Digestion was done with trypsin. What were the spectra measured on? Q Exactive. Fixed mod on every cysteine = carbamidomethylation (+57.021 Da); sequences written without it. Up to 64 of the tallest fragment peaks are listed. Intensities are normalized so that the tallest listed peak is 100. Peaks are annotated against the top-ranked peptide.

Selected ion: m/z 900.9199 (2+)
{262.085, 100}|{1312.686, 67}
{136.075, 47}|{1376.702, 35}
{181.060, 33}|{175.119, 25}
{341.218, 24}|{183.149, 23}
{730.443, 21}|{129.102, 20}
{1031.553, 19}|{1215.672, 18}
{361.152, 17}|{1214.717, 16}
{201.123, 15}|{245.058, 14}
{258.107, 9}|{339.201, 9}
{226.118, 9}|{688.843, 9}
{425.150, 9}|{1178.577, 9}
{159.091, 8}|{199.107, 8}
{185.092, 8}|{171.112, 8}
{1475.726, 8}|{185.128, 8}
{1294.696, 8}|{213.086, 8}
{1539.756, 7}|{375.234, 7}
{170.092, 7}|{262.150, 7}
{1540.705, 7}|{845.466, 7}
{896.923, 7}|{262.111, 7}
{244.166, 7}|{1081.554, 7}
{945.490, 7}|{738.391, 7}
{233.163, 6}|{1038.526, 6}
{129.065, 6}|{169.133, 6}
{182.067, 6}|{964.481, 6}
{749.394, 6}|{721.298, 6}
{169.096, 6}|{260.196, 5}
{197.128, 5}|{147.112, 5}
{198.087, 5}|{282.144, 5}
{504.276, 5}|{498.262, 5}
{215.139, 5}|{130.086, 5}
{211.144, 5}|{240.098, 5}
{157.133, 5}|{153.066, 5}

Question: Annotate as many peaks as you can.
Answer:
  136.075 imm Y
  159.091 imm W
  171.112 internal-PT-CO
  175.119 y1
  198.087 b2-CH4SO
  199.107 internal-PT
  201.123 internal-LS
  245.058 b2-NH3
  262.085 b2
  262.150 y2
  361.152 b3-CH4SO
  375.234 y3
  425.150 b3
  504.276 y4
  688.843 y11++
  730.443 y6
  845.466 y7
  1031.553 y8
  1178.577 y9
  1312.686 y11-CH4SO
  1376.702 y11
  1539.756 y12

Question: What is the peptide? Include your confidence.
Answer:
#1 NM(+15.99)YPTM(+15.99)WDLLELSR 99%